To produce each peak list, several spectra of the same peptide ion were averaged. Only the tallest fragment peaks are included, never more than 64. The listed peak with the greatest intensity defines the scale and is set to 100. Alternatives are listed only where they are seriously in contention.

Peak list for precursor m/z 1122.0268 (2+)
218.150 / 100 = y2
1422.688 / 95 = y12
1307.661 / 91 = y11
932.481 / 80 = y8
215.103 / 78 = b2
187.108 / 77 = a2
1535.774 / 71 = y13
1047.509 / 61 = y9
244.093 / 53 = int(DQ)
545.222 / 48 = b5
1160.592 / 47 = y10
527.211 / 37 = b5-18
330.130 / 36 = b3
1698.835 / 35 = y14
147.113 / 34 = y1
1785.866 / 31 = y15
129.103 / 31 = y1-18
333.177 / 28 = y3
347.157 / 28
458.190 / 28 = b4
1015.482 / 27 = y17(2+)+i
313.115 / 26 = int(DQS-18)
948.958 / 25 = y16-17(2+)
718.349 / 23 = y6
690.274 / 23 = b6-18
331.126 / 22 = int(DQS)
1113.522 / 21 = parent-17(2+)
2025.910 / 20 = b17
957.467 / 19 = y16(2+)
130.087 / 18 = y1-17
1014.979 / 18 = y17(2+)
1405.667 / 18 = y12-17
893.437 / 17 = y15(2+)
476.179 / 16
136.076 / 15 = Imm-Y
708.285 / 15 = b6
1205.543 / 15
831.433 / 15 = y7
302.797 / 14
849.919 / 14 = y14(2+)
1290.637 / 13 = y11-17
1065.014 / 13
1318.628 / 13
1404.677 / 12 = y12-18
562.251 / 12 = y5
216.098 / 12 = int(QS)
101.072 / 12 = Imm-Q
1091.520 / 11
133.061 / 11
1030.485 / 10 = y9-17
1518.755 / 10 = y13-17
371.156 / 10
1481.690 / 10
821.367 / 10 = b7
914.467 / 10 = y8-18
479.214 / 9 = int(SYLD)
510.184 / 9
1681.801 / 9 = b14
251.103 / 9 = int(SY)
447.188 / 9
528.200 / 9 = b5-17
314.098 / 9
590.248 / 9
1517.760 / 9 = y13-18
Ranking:
- DVDQSYLDFLDTLRNDDAK (0.99)
Elemental formula: C96H147N25O37; Calculated mass: 2242.0390 Da; Explained intensity: 90%; Bonds covered: 16 of 18; Residues whose order the peaks leave open: D1-V2, N15-D16

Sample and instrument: The specimen is from Escherichia coli. Spectra were acquired by HCD fragmentation.